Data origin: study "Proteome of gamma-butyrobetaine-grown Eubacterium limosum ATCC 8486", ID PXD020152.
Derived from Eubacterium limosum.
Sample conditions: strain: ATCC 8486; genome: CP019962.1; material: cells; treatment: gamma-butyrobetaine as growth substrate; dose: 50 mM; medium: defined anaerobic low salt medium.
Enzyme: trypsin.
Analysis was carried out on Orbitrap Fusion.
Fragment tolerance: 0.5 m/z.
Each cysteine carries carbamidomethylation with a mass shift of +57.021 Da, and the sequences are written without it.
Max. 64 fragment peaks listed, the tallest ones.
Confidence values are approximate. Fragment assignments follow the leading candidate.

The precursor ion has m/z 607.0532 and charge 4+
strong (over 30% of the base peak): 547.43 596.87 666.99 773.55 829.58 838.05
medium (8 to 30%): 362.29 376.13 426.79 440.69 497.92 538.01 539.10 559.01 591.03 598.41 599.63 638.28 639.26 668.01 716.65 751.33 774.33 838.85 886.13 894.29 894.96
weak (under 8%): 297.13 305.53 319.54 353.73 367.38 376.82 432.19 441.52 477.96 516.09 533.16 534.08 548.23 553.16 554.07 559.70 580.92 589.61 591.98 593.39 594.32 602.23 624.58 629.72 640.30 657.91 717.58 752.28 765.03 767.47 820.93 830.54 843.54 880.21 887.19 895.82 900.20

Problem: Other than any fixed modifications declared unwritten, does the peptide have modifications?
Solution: Nope.

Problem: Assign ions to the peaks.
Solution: {"376.13": "b7++", "440.69": "b8++", "497.92": "b9++", "533.16": "y4", "538.01": "y9++", "547.43": "b10++", "559.01": "y14+++", "596.87": "y15+++", "638.28": "b6", "639.26": "b6 isotope", "666.99": "y11++", "716.65": "y12++", "751.33": "b7", "752.28": "b7 isotope", "773.55": "y13++", "838.05": "y14++", "894.29": "y15++"}

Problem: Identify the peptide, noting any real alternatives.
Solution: NDHTAVIENVEEVELEAETKR - confident

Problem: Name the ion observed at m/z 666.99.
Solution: m/z 666.99 represents y11++, namely the last 11 residues (EEVELEAETKR), charge 2+.

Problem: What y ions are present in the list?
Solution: y4, y9, y11, y12, y13, y14 and y15.